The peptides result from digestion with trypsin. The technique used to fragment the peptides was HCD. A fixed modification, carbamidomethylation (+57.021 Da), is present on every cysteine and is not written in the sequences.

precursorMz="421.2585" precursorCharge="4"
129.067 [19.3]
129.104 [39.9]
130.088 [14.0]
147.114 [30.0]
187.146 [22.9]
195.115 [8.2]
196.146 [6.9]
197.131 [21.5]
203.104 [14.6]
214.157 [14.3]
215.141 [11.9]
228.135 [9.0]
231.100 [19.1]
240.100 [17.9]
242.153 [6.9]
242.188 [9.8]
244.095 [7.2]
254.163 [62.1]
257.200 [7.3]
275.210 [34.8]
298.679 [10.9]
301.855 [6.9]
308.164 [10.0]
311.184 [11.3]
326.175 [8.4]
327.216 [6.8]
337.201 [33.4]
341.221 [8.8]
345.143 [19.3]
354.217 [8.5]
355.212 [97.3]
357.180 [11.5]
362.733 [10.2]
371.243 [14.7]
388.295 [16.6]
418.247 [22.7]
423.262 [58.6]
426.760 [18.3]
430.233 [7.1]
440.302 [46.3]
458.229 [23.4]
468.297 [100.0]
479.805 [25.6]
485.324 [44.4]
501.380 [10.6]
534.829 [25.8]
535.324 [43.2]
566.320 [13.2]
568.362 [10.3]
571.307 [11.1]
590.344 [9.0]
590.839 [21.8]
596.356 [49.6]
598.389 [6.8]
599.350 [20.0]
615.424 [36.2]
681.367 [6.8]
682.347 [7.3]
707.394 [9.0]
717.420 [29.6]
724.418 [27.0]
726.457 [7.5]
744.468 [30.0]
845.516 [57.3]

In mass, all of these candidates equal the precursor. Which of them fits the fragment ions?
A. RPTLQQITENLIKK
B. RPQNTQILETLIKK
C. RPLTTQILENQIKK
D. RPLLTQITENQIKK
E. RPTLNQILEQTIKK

It is A, RPTLQQITENLIKK.

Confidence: very strong
Matched peaks: 147.11: y1, 275.21: y2, 388.30: y3, 501.38: y4, 615.42: y5, 744.47: y6, 845.52: y7, 423.26: y7++, 479.81: y8++, 254.16: b2, 355.21: b3, 468.30: b4, 596.36: b5, 298.68: b5++, 724.42: b6, 129.10: y1-H2O, 130.09: y1-NH3, 257.20: y2-H2O, 726.46: y6-H2O, 534.83: y9-H2O++, 535.32: y9-NH3++, 599.35: y10-NH3++, 337.20: b3-H2O, 707.39: b6-NH3, 327.22: a3, 440.30: a4, 568.36: a5, 187.15: int TL-CO, 197.13: int TL-H2O, 203.10: int TE-CO, 214.16: int LQ-CO, 215.14: int TL, 228.14: int NL, 231.10: int TE, 242.15: int LQ, 242.19: int IK, 244.10: int EN, 341.22: int NLI, 345.14: int TEN, 357.18: int ENL, 458.23: int ITEN